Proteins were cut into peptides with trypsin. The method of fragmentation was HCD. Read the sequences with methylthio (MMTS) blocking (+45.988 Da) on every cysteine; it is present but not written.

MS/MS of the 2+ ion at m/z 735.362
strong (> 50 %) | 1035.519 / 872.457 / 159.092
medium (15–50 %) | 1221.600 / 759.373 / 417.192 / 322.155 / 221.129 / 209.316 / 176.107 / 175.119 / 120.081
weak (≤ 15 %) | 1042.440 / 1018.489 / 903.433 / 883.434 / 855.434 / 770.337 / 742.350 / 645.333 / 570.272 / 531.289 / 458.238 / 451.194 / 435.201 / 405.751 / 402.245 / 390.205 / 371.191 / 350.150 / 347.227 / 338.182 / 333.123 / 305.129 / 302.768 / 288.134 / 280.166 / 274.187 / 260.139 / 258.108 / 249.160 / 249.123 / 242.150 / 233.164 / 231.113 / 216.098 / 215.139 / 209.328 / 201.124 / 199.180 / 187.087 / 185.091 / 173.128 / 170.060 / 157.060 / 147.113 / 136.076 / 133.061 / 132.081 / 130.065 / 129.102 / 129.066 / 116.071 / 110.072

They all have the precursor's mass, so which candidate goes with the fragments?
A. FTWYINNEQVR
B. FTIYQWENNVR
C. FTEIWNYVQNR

A, namely FTWYINNEQVR.

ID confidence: 99%
Matched peaks:
imm(F): 120.08
imm(Y): 136.08
imm(W): 159.09
y1: 175.12
a2: 221.13
b2-H2O: 231.11
b2: 249.12
internal EQ: 258.11
internal TW-CO: 260.14
y2: 274.19
internal TW: 288.13
internal WY-CO: 322.16
internal WY: 350.15
y3: 402.25
b3-H2O: 417.19
b3: 435.20
internal TWY: 451.19
y4: 531.29
y5: 645.33
y6-NH3: 742.35
y6: 759.37
y7-NH3: 855.43
y7: 872.46
y8-NH3: 1018.49
y8: 1035.52
y9: 1221.60